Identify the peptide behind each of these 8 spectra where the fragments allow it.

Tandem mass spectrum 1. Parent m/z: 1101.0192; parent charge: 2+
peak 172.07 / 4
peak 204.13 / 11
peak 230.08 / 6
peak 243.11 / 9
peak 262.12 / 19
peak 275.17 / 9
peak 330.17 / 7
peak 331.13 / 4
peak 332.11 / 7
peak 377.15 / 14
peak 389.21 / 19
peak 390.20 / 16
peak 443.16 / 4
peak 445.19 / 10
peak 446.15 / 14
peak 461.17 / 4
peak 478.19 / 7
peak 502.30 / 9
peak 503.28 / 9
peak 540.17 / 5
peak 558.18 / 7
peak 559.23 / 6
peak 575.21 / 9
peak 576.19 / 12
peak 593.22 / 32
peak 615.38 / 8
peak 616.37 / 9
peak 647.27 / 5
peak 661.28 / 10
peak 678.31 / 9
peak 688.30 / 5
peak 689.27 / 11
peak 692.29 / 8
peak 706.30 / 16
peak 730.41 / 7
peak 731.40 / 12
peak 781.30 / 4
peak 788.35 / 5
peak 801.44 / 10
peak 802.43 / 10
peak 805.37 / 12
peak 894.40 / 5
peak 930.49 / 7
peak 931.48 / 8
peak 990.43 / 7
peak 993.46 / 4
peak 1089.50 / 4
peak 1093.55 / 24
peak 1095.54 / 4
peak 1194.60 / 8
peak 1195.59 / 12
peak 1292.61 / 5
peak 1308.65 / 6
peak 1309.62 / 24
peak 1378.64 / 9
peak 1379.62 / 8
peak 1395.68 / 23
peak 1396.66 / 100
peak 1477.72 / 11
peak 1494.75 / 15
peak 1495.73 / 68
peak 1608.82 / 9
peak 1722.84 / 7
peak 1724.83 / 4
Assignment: FNDTDIVSN[Deamidated]TYEADLINAGK (prob. 75%); or FNDTDIVSNTYEADLINAGK selected as M+1 (prob. 10%)
The extra dalton could be deamidation or an isotope peak.
Annotation, assuming the first:
peak 172.07 / 4 = ?
peak 204.13 / 11 = y2
peak 230.08 / 6 = internal ND
peak 243.11 / 9 = internal NAG
peak 262.12 / 19 = b2
peak 275.17 / 9 = y3
peak 330.17 / 7 = internal TDI
peak 331.13 / 4 = internal NDT
peak 332.11 / 7 = internal DTD
peak 377.15 / 14 = b3
peak 389.21 / 19 = y4
peak 390.20 / 16 = ?
peak 443.16 / 4 = ?
peak 445.19 / 10 = internal DTDI
peak 446.15 / 14 = internal NDTD
peak 461.17 / 4 = b4-NH3
peak 478.19 / 7 = b4
peak 502.30 / 9 = y5
peak 503.28 / 9 = ?
peak 540.17 / 5 = ?
peak 558.18 / 7 = ?
peak 559.23 / 6 = ?
peak 575.21 / 9 = b5-H2O
peak 576.19 / 12 = b5-NH3
peak 593.22 / 32 = b5
peak 615.38 / 8 = y6
peak 616.37 / 9 = ?
peak 647.27 / 5 = ?
peak 661.28 / 10 = ?
peak 678.31 / 9 = a6
peak 688.30 / 5 = b6-H2O
peak 689.27 / 11 = b6-NH3
peak 692.29 / 8 = ?
peak 706.30 / 16 = b6
peak 730.41 / 7 = y7
peak 731.40 / 12 = ?
peak 781.30 / 4 = ?
peak 788.35 / 5 = b7-NH3
peak 801.44 / 10 = y8
peak 802.43 / 10 = ?
peak 805.37 / 12 = b7
peak 894.40 / 5 = ?
peak 930.49 / 7 = y9
peak 931.48 / 8 = ?
peak 990.43 / 7 = ?
peak 993.46 / 4 = ?
peak 1089.50 / 4 = ?
peak 1093.55 / 24 = y10
peak 1095.54 / 4 = ?
peak 1194.60 / 8 = y11
peak 1195.59 / 12 = ?
peak 1292.61 / 5 = y12-NH3
peak 1308.65 / 6 = ?
peak 1309.62 / 24 = y12
peak 1378.64 / 9 = y13-H2O
peak 1379.62 / 8 = y13-NH3
peak 1395.68 / 23 = ?
peak 1396.66 / 100 = y13
peak 1477.72 / 11 = y14-H2O
peak 1494.75 / 15 = ?
peak 1495.73 / 68 = y14
peak 1608.82 / 9 = y15
peak 1722.84 / 7 = ?
peak 1724.83 / 4 = ?

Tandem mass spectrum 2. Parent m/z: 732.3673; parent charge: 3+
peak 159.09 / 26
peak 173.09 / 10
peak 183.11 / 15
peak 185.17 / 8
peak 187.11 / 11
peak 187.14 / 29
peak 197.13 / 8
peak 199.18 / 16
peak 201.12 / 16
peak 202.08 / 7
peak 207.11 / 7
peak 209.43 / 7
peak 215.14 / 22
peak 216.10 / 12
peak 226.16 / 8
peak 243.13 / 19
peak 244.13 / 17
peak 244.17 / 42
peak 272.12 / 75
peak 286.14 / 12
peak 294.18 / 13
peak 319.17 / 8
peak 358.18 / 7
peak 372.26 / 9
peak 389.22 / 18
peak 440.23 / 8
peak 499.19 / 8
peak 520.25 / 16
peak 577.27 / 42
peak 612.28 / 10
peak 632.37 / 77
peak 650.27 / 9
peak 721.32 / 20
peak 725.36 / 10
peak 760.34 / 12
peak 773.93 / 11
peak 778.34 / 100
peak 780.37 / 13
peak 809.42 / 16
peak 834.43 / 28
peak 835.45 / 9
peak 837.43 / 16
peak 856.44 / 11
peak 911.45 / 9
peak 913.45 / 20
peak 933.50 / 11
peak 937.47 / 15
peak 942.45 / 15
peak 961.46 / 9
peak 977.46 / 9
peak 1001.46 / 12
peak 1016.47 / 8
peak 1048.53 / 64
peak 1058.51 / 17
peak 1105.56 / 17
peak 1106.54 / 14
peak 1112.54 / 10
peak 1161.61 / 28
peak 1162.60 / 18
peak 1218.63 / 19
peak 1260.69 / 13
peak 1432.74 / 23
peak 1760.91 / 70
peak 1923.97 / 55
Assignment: GDVYSGAID[Carbamidomethyl]VIDVSDPYKPK (prob. 70%)
Annotation:
peak 159.09 / 26 = ?
peak 173.09 / 10 = ?
peak 183.11 / 15 = ?
peak 185.17 / 8 = ?
peak 187.11 / 11 = internal VS
peak 187.14 / 29 = ?
peak 197.13 / 8 = ?
peak 199.18 / 16 = ?
peak 201.12 / 16 = ?
peak 202.08 / 7 = ?
peak 207.11 / 7 = ?
peak 209.43 / 7 = ?
peak 215.14 / 22 = ?
peak 216.10 / 12 = internal SGA
peak 226.16 / 8 = y2-H2O
peak 243.13 / 19 = ?
peak 244.13 / 17 = a3
peak 244.17 / 42 = y2
peak 272.12 / 75 = b3
peak 286.14 / 12 = internal ID[Carbamidomethyl]
peak 294.18 / 13 = ?
peak 319.17 / 8 = ?
peak 358.18 / 7 = ?
peak 372.26 / 9 = y3
peak 389.22 / 18 = ?
peak 440.23 / 8 = ?
peak 499.19 / 8 = ?
peak 520.25 / 16 = ?
peak 577.27 / 42 = ?
peak 612.28 / 10 = ?
peak 632.37 / 77 = y5
peak 650.27 / 9 = b7
peak 721.32 / 20 = ?
peak 725.36 / 10 = ?
peak 760.34 / 12 = ?
peak 773.93 / 11 = ?
peak 778.34 / 100 = ?
peak 780.37 / 13 = ?
peak 809.42 / 16 = ?
peak 834.43 / 28 = y7
peak 835.45 / 9 = ?
peak 837.43 / 16 = y15^2
peak 856.44 / 11 = ?
peak 911.45 / 9 = ?
peak 913.45 / 20 = ?
peak 933.50 / 11 = y8
peak 937.47 / 15 = ?
peak 942.45 / 15 = ?
peak 961.46 / 9 = ?
peak 977.46 / 9 = ?
peak 1001.46 / 12 = ?
peak 1016.47 / 8 = b10-H2O
peak 1048.53 / 64 = y9
peak 1058.51 / 17 = ?
peak 1105.56 / 17 = ?
peak 1106.54 / 14 = ?
peak 1112.54 / 10 = ?
peak 1161.61 / 28 = y10
peak 1162.60 / 18 = ?
peak 1218.63 / 19 = ?
peak 1260.69 / 13 = y11
peak 1432.74 / 23 = y12
peak 1760.91 / 70 = y16
peak 1923.97 / 55 = y17

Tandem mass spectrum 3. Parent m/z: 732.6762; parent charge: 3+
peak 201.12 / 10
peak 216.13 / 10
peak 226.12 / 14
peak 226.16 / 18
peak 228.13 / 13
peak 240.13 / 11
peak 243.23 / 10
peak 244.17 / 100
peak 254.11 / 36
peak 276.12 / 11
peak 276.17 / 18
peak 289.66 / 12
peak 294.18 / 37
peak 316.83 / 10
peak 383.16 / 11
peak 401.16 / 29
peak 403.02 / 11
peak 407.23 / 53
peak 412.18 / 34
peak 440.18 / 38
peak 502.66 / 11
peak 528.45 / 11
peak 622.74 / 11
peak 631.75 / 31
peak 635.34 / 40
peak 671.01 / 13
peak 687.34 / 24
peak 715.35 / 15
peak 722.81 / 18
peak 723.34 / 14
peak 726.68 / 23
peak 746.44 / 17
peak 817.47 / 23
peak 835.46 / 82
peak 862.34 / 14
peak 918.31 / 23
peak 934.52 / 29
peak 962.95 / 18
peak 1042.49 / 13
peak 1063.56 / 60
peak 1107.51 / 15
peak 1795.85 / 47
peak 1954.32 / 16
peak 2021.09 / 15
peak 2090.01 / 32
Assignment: [Formyl]-DKEGC[Carbamidomethyl]GQDSKEVTVIDYPK (prob. 90%)
PTMs: formylation on the N-terminus and carbamidomethylation on C5 | Bonds covered: 9 of 18 | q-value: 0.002 | Residues the ladder does not order: D1-K2, G4-D8, S9-K10, T13-V14, I15-D16, P18-K19
Annotation:
peak 201.12 / 10 = internal VT
peak 216.13 / 10 = internal SK
peak 226.12 / 14 = ?
peak 226.16 / 18 = y2-H2O
peak 228.13 / 13 = ?
peak 240.13 / 11 = ?
peak 243.23 / 10 = ?
peak 244.17 / 100 = y2
peak 254.11 / 36 = b2-H2O
peak 276.12 / 11 = ?
peak 276.17 / 18 = ?
peak 289.66 / 12 = ?
peak 294.18 / 37 = ?
peak 316.83 / 10 = ?
peak 383.16 / 11 = b3-H2O
peak 401.16 / 29 = b3
peak 403.02 / 11 = ?
peak 407.23 / 53 = y3
peak 412.18 / 34 = ?
peak 440.18 / 38 = b4-H2O
peak 502.66 / 11 = ?
peak 528.45 / 11 = ?
peak 622.74 / 11 = b11-H2O^2
peak 631.75 / 31 = b11^2
peak 635.34 / 40 = y5
peak 671.01 / 13 = ?
peak 687.34 / 24 = ?
peak 715.35 / 15 = ?
peak 722.81 / 18 = b13-H2O^2
peak 723.34 / 14 = ?
peak 726.68 / 23 = prec-H2O^3
peak 746.44 / 17 = ?
peak 817.47 / 23 = ?
peak 835.46 / 82 = y7
peak 862.34 / 14 = ?
peak 918.31 / 23 = b8
peak 934.52 / 29 = y8
peak 962.95 / 18 = y17^2
peak 1042.49 / 13 = ?
peak 1063.56 / 60 = y9
peak 1107.51 / 15 = ?
peak 1795.85 / 47 = y16
peak 1954.32 / 16 = ?
peak 2021.09 / 15 = ?
peak 2090.01 / 32 = ?

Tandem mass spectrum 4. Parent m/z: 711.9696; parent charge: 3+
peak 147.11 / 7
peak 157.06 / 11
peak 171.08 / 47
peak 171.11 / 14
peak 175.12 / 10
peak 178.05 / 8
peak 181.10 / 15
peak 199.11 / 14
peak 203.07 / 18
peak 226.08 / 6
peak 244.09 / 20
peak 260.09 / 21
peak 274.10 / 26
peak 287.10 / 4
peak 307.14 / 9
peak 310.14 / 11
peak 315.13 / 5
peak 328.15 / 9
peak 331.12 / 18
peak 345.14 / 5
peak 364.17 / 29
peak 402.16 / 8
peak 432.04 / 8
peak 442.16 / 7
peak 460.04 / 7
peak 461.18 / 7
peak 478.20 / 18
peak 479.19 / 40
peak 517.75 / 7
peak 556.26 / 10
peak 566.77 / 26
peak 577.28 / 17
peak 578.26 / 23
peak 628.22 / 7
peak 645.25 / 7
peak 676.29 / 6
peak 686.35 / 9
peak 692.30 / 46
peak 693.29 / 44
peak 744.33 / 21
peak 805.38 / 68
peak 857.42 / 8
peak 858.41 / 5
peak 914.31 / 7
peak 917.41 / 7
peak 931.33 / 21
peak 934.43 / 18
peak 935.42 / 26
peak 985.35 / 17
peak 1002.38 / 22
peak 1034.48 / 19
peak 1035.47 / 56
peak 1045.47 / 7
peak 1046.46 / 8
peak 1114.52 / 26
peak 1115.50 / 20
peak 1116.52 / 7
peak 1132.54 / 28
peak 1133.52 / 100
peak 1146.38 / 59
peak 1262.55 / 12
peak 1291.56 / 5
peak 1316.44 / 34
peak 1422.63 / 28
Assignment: SDAANE[Carbamidomethyl]NGDAPTEIDVNGC[Carbamidomethyl]K (prob. 60%); or SD[Carbamidomethyl]AANENGDAPTEIDVNGC[Carbamidomethyl]K (prob. 10%)
The site of the modification is ambiguous.
Annotation, assuming the first:
peak 147.11 / 7 = y1
peak 157.06 / 11 = ?
peak 171.08 / 47 = ?
peak 171.11 / 14 = internal PT-CO
peak 175.12 / 10 = ?
peak 178.05 / 8 = ?
peak 181.10 / 15 = internal PT-H2O
peak 199.11 / 14 = internal PT
peak 203.07 / 18 = b2
peak 226.08 / 6 = ?
peak 244.09 / 20 = internal GDA
peak 260.09 / 21 = ?
peak 274.10 / 26 = b3
peak 287.10 / 4 = internal NGD
peak 307.14 / 9 = y2
peak 310.14 / 11 = internal PTE-H2O
peak 315.13 / 5 = ?
peak 328.15 / 9 = internal PTE
peak 331.12 / 18 = ?
peak 345.14 / 5 = b4
peak 364.17 / 29 = y3
peak 402.16 / 8 = ?
peak 432.04 / 8 = ?
peak 442.16 / 7 = b5-NH3
peak 460.04 / 7 = ?
peak 461.18 / 7 = y4-NH3
peak 478.20 / 18 = y4
peak 479.19 / 40 = ?
peak 517.75 / 7 = ?
peak 556.26 / 10 = internal PTEID
peak 566.77 / 26 = y10^2
peak 577.28 / 17 = y5
peak 578.26 / 23 = ?
peak 628.22 / 7 = b6-NH3
peak 645.25 / 7 = b6
peak 676.29 / 6 = ?
peak 686.35 / 9 = ?
peak 692.30 / 46 = y6
peak 693.29 / 44 = ?
peak 744.33 / 21 = ?
peak 805.38 / 68 = y7
peak 857.42 / 8 = ?
peak 858.41 / 5 = ?
peak 914.31 / 7 = b9-NH3
peak 917.41 / 7 = y8-NH3
peak 931.33 / 21 = b9
peak 934.43 / 18 = y8
peak 935.42 / 26 = ?
peak 985.35 / 17 = b10-NH3
peak 1002.38 / 22 = b10
peak 1034.48 / 19 = ?
peak 1035.47 / 56 = y9
peak 1045.47 / 7 = ?
peak 1046.46 / 8 = ?
peak 1114.52 / 26 = y10-H2O
peak 1115.50 / 20 = y10-NH3
peak 1116.52 / 7 = ?
peak 1132.54 / 28 = y10
peak 1133.52 / 100 = ?
peak 1146.38 / 59 = ?
peak 1262.55 / 12 = ?
peak 1291.56 / 5 = ?
peak 1316.44 / 34 = ?
peak 1422.63 / 28 = ?

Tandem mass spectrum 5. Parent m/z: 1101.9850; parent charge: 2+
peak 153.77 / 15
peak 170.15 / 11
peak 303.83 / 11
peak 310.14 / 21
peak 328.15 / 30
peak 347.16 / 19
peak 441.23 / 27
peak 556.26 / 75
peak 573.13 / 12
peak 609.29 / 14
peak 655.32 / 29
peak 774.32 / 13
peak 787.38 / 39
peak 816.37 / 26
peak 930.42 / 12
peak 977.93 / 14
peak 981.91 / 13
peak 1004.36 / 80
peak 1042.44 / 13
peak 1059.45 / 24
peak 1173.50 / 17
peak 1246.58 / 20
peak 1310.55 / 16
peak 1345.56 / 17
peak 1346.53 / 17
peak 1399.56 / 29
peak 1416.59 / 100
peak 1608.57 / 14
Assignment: VEDKSDAANENGDAPTEIDVN (prob. 90%)
PTMs: none | Bonds covered: 7 of 20 | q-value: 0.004 | Residues the ladder does not order: V1-A8, G12-D13, P15-I18, D19-N21
Annotation:
peak 153.77 / 15 = ?
peak 170.15 / 11 = ?
peak 303.83 / 11 = ?
peak 310.14 / 21 = internal PTE-H2O
peak 328.15 / 30 = internal PTE
peak 347.16 / 19 = y3
peak 441.23 / 27 = internal PTEI
peak 556.26 / 75 = internal PTEID
peak 573.13 / 12 = ?
peak 609.29 / 14 = ?
peak 655.32 / 29 = ?
peak 774.32 / 13 = ?
peak 787.38 / 39 = y7
peak 816.37 / 26 = b8
peak 930.42 / 12 = b9
peak 977.93 / 14 = b19-NH3^2
peak 981.91 / 13 = ?
peak 1004.36 / 80 = ?
peak 1042.44 / 13 = b10-NH3
peak 1059.45 / 24 = b10
peak 1173.50 / 17 = b11
peak 1246.58 / 20 = ?
peak 1310.55 / 16 = ?
peak 1345.56 / 17 = b13
peak 1346.53 / 17 = ?
peak 1399.56 / 29 = b14-NH3
peak 1416.59 / 100 = b14
peak 1608.57 / 14 = ?

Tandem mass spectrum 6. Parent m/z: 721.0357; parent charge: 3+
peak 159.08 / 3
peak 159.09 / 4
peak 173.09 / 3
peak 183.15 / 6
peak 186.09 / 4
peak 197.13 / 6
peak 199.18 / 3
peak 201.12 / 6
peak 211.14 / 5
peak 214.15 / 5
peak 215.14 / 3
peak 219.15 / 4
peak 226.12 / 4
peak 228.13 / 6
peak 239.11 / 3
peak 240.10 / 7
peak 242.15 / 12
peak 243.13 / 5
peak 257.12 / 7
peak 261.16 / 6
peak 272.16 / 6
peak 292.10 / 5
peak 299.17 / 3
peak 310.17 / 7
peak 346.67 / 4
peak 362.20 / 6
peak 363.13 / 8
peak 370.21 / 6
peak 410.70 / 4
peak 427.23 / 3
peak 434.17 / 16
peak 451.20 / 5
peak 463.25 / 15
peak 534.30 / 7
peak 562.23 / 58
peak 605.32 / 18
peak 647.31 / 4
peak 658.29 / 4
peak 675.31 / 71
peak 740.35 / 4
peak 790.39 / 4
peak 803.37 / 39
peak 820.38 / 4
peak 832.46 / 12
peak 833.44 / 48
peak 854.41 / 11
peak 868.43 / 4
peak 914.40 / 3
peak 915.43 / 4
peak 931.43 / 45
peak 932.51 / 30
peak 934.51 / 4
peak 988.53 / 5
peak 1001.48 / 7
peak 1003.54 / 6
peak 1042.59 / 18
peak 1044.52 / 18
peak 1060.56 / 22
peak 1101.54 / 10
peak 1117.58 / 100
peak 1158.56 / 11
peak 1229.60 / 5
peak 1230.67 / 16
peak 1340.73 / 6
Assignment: [Carbamidomethyl]-M[Oxidation]SAAQLQQIGGAVLDAATTNK (prob. 75%)
Annotation:
peak 159.08 / 3 = internal SA
peak 159.09 / 4 = ?
peak 173.09 / 3 = y3-NH3^2
peak 183.15 / 6 = ?
peak 186.09 / 4 = internal GGA
peak 197.13 / 6 = ?
peak 199.18 / 3 = ?
peak 201.12 / 6 = ?
peak 211.14 / 5 = ?
peak 214.15 / 5 = internal QL-CO
peak 215.14 / 3 = ?
peak 219.15 / 4 = ?
peak 226.12 / 4 = ?
peak 228.13 / 6 = internal IGG
peak 239.11 / 3 = ?
peak 240.10 / 7 = ?
peak 242.15 / 12 = internal QL
peak 243.13 / 5 = ?
peak 257.12 / 7 = internal QQ
peak 261.16 / 6 = y2
peak 272.16 / 6 = ?
peak 292.10 / 5 = b2
peak 299.17 / 3 = internal QIG
peak 310.17 / 7 = ?
peak 346.67 / 4 = ?
peak 362.20 / 6 = y3
peak 363.13 / 8 = b3
peak 370.21 / 6 = internal QLQ
peak 410.70 / 4 = ?
peak 427.23 / 3 = internal QQIG
peak 434.17 / 16 = b4
peak 451.20 / 5 = ?
peak 463.25 / 15 = y4
peak 534.30 / 7 = ?
peak 562.23 / 58 = b5
peak 605.32 / 18 = y6
peak 647.31 / 4 = ?
peak 658.29 / 4 = b6-NH3
peak 675.31 / 71 = b6
peak 740.35 / 4 = ?
peak 790.39 / 4 = ?
peak 803.37 / 39 = b7
peak 820.38 / 4 = ?
peak 832.46 / 12 = ?
peak 833.44 / 48 = y8
peak 854.41 / 11 = ?
peak 868.43 / 4 = ?
peak 914.40 / 3 = b8-NH3
peak 915.43 / 4 = ?
peak 931.43 / 45 = b8
peak 932.51 / 30 = y9
peak 934.51 / 4 = ?
peak 988.53 / 5 = ?
peak 1001.48 / 7 = ?
peak 1003.54 / 6 = y10
peak 1042.59 / 18 = ?
peak 1044.52 / 18 = b9
peak 1060.56 / 22 = y11
peak 1101.54 / 10 = b10
peak 1117.58 / 100 = y12
peak 1158.56 / 11 = b11
peak 1229.60 / 5 = b12
peak 1230.67 / 16 = y13
peak 1340.73 / 6 = y14-H2O

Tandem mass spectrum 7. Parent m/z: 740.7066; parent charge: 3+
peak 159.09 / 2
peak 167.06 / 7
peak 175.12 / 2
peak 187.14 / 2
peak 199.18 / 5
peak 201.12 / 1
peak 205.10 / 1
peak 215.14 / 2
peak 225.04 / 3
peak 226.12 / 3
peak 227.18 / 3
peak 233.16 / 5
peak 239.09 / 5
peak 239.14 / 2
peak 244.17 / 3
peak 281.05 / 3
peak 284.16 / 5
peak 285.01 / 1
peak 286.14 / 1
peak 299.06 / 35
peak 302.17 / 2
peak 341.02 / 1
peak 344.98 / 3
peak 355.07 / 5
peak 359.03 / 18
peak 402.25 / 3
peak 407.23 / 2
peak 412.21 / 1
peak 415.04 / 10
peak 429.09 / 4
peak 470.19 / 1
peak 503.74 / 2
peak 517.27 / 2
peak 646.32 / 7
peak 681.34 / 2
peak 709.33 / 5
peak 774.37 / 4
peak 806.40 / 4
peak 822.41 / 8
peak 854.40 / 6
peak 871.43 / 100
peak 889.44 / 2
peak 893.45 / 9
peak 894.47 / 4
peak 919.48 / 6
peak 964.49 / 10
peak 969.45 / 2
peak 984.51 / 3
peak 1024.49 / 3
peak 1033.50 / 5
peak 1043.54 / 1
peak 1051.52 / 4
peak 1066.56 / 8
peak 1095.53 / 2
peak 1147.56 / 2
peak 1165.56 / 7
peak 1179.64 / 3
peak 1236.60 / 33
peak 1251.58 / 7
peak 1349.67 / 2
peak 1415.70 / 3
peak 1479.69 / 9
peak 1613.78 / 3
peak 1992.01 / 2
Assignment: [Formyl]-IPFADHIAASNALPQEDINR (prob. 85%)
PTMs: formylation on the N-terminus | Bonds covered: 14 of 19 | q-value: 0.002 | Residues the ladder does not order: I1-P2, F3-H6, I18-N19
Annotation:
peak 159.09 / 2 = ?
peak 167.06 / 7 = ?
peak 175.12 / 2 = y1
peak 187.14 / 2 = ?
peak 199.18 / 5 = ?
peak 201.12 / 1 = ?
peak 205.10 / 1 = ?
peak 215.14 / 2 = ?
peak 225.04 / 3 = ?
peak 226.12 / 3 = internal PQ
peak 227.18 / 3 = ?
peak 233.16 / 5 = ?
peak 239.09 / 5 = ?
peak 239.14 / 2 = b2
peak 244.17 / 3 = ?
peak 281.05 / 3 = ?
peak 284.16 / 5 = ?
peak 285.01 / 1 = ?
peak 286.14 / 1 = ?
peak 299.06 / 35 = ?
peak 302.17 / 2 = ?
peak 341.02 / 1 = ?
peak 344.98 / 3 = ?
peak 355.07 / 5 = ?
peak 359.03 / 18 = ?
peak 402.25 / 3 = y3
peak 407.23 / 2 = ?
peak 412.21 / 1 = ?
peak 415.04 / 10 = ?
peak 429.09 / 4 = ?
peak 470.19 / 1 = internal PQED
peak 503.74 / 2 = ?
peak 517.27 / 2 = y4
peak 646.32 / 7 = y5
peak 681.34 / 2 = a6
peak 709.33 / 5 = b6
peak 774.37 / 4 = y6
peak 806.40 / 4 = ?
peak 822.41 / 8 = b7
peak 854.40 / 6 = y7-NH3
peak 871.43 / 100 = y7
peak 889.44 / 2 = ?
peak 893.45 / 9 = b8
peak 894.47 / 4 = ?
peak 919.48 / 6 = ?
peak 964.49 / 10 = b9
peak 969.45 / 2 = ?
peak 984.51 / 3 = y8
peak 1024.49 / 3 = ?
peak 1033.50 / 5 = b10-H2O
peak 1043.54 / 1 = ?
peak 1051.52 / 4 = b10
peak 1066.56 / 8 = ?
peak 1095.53 / 2 = ?
peak 1147.56 / 2 = b11-H2O
peak 1165.56 / 7 = b11
peak 1179.64 / 3 = ?
peak 1236.60 / 33 = b12
peak 1251.58 / 7 = ?
peak 1349.67 / 2 = b13
peak 1415.70 / 3 = ?
peak 1479.69 / 9 = ?
peak 1613.78 / 3 = ?
peak 1992.01 / 2 = ?

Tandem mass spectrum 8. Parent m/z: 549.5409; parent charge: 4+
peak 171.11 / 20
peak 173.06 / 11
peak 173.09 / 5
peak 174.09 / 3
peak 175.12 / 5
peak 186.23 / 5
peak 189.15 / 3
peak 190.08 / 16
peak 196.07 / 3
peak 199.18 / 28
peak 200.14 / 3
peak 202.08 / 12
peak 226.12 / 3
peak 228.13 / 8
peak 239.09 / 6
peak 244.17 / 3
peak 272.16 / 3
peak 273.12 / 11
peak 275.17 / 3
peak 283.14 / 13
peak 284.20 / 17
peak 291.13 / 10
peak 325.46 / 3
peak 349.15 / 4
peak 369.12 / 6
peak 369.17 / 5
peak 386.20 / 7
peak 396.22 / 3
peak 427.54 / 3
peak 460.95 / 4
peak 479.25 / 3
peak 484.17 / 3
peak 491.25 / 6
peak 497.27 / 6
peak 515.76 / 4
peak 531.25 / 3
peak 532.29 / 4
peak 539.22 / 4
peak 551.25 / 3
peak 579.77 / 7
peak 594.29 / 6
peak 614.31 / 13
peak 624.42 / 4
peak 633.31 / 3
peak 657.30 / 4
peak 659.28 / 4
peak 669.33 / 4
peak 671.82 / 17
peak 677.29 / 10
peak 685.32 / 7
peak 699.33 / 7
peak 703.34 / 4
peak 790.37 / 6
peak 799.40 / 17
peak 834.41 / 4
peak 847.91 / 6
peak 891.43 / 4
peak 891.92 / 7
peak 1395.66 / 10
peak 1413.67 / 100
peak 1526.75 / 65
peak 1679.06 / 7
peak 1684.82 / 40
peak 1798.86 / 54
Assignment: GLLINSAIADTQANKH[Carbamidomethyl]SEGAK (prob. 75%)
Annotation:
peak 171.11 / 20 = b2
peak 173.06 / 11 = ?
peak 173.09 / 5 = ?
peak 174.09 / 3 = internal NS-CO
peak 175.12 / 5 = ?
peak 186.23 / 5 = ?
peak 189.15 / 3 = ?
peak 190.08 / 16 = ?
peak 196.07 / 3 = ?
peak 199.18 / 28 = ?
peak 200.14 / 3 = y2-H2O
peak 202.08 / 12 = internal NS
peak 226.12 / 3 = ?
peak 228.13 / 8 = internal IN
peak 239.09 / 6 = ?
peak 244.17 / 3 = ?
peak 272.16 / 3 = internal SAI
peak 273.12 / 11 = internal NSA
peak 275.17 / 3 = y3
peak 283.14 / 13 = ?
peak 284.20 / 17 = b3
peak 291.13 / 10 = ?
peak 325.46 / 3 = ?
peak 349.15 / 4 = ?
peak 369.12 / 6 = ?
peak 369.17 / 5 = ?
peak 386.20 / 7 = y4-H2O
peak 396.22 / 3 = ?
peak 427.54 / 3 = ?
peak 460.95 / 4 = ?
peak 479.25 / 3 = ?
peak 484.17 / 3 = ?
peak 491.25 / 6 = y5
peak 497.27 / 6 = ?
peak 515.76 / 4 = ?
peak 531.25 / 3 = ?
peak 532.29 / 4 = ?
peak 539.22 / 4 = ?
peak 551.25 / 3 = ?
peak 579.77 / 7 = ?
peak 594.29 / 6 = ?
peak 614.31 / 13 = y11^2
peak 624.42 / 4 = ?
peak 633.31 / 3 = ?
peak 657.30 / 4 = ?
peak 659.28 / 4 = ?
peak 669.33 / 4 = ?
peak 671.82 / 17 = y12^2
peak 677.29 / 10 = ?
peak 685.32 / 7 = y6
peak 699.33 / 7 = ?
peak 703.34 / 4 = ?
peak 790.37 / 6 = ?
peak 799.40 / 17 = y15^2
peak 834.41 / 4 = y16-NH3^2
peak 847.91 / 6 = ?
peak 891.43 / 4 = ?
peak 891.92 / 7 = ?
peak 1395.66 / 10 = y13-H2O
peak 1413.67 / 100 = y13
peak 1526.75 / 65 = y14
peak 1679.06 / 7 = ?
peak 1684.82 / 40 = y16
peak 1798.86 / 54 = y17

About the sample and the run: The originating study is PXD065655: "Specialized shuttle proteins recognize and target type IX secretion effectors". Material from Flavobacterium johnsoniae was analysed. Cells cross-linked with DSSO, lysed in DDM, anti-GFP agarose pull-down, short SDS-PAGE stacking, in-gel trypsin digest; nanoLC C18 50 cm, Q Exactive Plus, data-dependent top-10 HCD, label-free quantification. The digestion used trypsin. MS instrument: Q Exactive Plus. Multiply charged fragments may be listed at their singly charged m/z, since the data were charge-deconvoluted.